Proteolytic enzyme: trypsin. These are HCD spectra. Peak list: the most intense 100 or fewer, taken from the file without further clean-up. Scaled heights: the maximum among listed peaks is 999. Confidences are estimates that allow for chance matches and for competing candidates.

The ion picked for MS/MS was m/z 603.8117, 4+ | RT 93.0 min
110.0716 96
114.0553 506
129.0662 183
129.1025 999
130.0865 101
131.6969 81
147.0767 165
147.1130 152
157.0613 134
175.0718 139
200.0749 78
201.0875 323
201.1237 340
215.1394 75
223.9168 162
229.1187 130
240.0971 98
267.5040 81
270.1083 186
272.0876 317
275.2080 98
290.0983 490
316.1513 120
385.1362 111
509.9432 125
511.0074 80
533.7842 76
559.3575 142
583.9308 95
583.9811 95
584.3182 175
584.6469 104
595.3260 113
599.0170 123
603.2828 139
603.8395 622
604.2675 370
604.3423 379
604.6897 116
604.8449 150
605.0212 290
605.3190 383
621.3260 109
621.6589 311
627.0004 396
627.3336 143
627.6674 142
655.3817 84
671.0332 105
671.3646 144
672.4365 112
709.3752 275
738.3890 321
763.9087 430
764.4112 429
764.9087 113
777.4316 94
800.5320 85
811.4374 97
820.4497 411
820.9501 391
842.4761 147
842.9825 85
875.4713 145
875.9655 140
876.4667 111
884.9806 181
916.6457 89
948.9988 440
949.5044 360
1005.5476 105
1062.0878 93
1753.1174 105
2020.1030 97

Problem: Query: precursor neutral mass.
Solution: Using (m/z − 1.00728) × 4, the mass is 2411.218 Da.

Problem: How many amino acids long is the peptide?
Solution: 21 amino acid residues.

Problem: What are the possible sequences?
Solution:
1. [Acetyl]-ASSDLEQLC[Carbamidomethyl]SHVNEKIGNIKK	0.99

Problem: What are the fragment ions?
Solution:
129.1025,y1-H2O
114.0553,b1
290.0983,SSD internal
948.9988,y16++
763.9087,y13++
764.4112,y13++ iso1
820.4497,y14++
820.9501,y14++ iso1
949.5044,y16++ iso1
201.0875,b2
272.0876,SSD-H2O internal
270.1083,b3-H2O
147.1130,y1
875.4713,y15-H2O++
559.3575,y5
875.9655,y15-H2O++ iso1
316.1513,SDL internal
764.9087,y13++ iso2
672.4365,y6
876.4667,y15-H2O++ iso2
385.1362,b4-H2O
1005.5476,y17++
130.0865,y1-NH3
275.2080,y2
811.4374,y14-H2O++
110.0716,imm H
800.5320,y7

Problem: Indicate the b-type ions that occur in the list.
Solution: b1 and b2.